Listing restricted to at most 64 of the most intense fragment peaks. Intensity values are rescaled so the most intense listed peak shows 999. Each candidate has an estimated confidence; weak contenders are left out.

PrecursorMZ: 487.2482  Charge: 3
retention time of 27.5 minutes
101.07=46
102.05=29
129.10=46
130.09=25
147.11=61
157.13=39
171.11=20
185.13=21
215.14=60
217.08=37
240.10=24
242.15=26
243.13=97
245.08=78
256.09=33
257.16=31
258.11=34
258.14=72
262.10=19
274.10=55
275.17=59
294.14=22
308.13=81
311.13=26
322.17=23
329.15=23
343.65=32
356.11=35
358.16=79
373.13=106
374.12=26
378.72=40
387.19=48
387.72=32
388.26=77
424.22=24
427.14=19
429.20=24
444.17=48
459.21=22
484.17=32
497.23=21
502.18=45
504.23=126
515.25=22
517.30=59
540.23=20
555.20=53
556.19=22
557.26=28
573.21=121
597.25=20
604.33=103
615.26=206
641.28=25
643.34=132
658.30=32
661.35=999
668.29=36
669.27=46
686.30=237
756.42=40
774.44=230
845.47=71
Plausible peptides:
1. IEDEQALGSQ[Deamidated]LQK: 99%
Formula: C61H102N16O25; Calculated mass: 1458.7202 Da; Bonds covered: 10 of 12; Measured neutral mass: 1458.723 Da
Assigned peaks:
* 661.35 = y(6)
* 686.30 = b(6)
* 774.44 = y(7)
* 615.26 = b(5)
* 643.34 = y(6)-H2O
* 373.13 = int DEQ
* 604.33 = y(5)
* 243.13 = b(2)
* 358.16 = b(3)
* 245.08 = int ED
* 388.26 = y(3)
* 258.14 = y(2)-NH3
* 845.47 = y(8)
* 147.11 = y(1)
* 215.14 = a(2)
* 275.17 = y(2)
* 517.30 = y(4)
* 274.10 = int GSQ[Deamidated]
* 444.17 = int DEQA
* 387.19 = int LGSQ[Deamidated]
* 101.07 = imm. Q
* 129.10 = y(1)-H2O
* 669.27 = b(6)-NH3
* 502.18 = int EDEQ
* 756.42 = y(7)-H2O
* 378.72 = y(7)-H2O^2+
* 157.13 = int AL-CO
* 217.08 = int SQ[Deamidated]
* 668.29 = b(6)-H2O
* 356.11 = int EDE-H2O
* 258.11 = int EQ
* 256.09 = int GSQ[Deamidated]-H2O
* 658.30 = a(6)
* 387.72 = y(7)^2+
* 257.16 = y(2)-H2O
* 102.05 = imm. E
* 374.12 = int EDE
* 311.13 = int EQA-H2O
* 242.15 = int LQ
* 130.09 = y(1)-NH3
* 240.10 = int EQ-H2O
* 322.17 = y(6)-H2O^2+
* 329.15 = int EQA
* 185.13 = int AL
* 597.25 = b(5)-H2O
* 171.11 = int LG

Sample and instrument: organism=Homo sapiens. Sample conditions: clinical group: histologically normal; time: adult; material: heart; extract: basic reversed-phase peptide fractionation; method: basic reversed-phase fractionation, LTQ Orbitrap Velos; fraction: 02. The digesting enzyme was trypsin. Fragmentation mode: HCD.